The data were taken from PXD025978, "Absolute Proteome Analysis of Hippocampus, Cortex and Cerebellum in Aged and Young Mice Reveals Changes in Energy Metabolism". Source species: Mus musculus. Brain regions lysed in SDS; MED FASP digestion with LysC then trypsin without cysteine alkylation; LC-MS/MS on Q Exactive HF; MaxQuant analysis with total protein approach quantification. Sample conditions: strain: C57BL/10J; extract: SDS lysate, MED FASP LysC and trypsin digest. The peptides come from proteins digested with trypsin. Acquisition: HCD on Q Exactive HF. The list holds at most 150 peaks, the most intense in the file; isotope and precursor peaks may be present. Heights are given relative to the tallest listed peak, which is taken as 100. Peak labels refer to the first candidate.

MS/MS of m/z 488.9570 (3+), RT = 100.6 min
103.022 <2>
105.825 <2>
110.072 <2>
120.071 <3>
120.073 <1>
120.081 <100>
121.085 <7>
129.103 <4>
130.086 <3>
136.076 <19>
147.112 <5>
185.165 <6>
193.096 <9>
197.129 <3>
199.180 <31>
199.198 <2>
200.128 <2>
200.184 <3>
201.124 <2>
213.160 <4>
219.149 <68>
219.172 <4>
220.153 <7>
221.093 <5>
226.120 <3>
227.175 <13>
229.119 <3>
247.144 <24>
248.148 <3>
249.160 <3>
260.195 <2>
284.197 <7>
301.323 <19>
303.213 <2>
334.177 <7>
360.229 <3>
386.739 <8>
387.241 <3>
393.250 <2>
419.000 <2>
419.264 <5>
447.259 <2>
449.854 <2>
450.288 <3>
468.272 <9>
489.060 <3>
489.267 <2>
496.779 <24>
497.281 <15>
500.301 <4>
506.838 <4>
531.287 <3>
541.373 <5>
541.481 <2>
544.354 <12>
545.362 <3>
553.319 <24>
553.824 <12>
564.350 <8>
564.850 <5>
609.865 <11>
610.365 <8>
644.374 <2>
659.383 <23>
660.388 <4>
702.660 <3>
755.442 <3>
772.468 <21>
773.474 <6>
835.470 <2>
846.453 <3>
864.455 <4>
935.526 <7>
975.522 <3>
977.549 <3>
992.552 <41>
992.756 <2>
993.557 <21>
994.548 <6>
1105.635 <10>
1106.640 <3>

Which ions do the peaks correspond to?
147.112 = y1, 303.213 = y2, 544.354 = y4, 659.383 = y5, 772.468 = y6, 386.739 = y6++, 935.526 = y7, 468.272 = y7++, 992.552 = y8, 496.779 = y8++, 1105.635 = y9, 553.319 = y9++, 609.865 = y10++, 247.144 = b2, 360.229 = b3, 129.103 = y1-H2O, 130.086 = y1-NH3, 755.442 = y6-NH3, 975.522 = y8-NH3, 219.149 = a2, 185.165 = int(VL-CO), 193.096 = int(GY-CO), 199.180 = int(LL-CO), 201.124 = int(LD-CO), 213.160 = int(VL), 221.093 = int(GY), 227.175 = int(LL), 229.119 = int(LD), 284.197 = int(LLG), 334.177 = int(LGY), 447.259 = int(LLGY), 120.081 = imm(F), 136.076 = imm(Y), 121.085 = imm(F) isotope, 200.184 = int(LL-CO) isotope, 220.153 = a2 isotope, 248.148 = b2 isotope, 387.241 = y6++ isotope, 497.281 = y8++ isotope, 545.362 = y4 isotope, 553.824 = y9++ isotope, 610.365 = y10++ isotope, 660.388 = y5 isotope, 773.474 = y6 isotope, 993.557 = y8 isotope, 1106.640 = y9 isotope

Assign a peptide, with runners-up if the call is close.
FVLLGYLDQLRK, probability 99%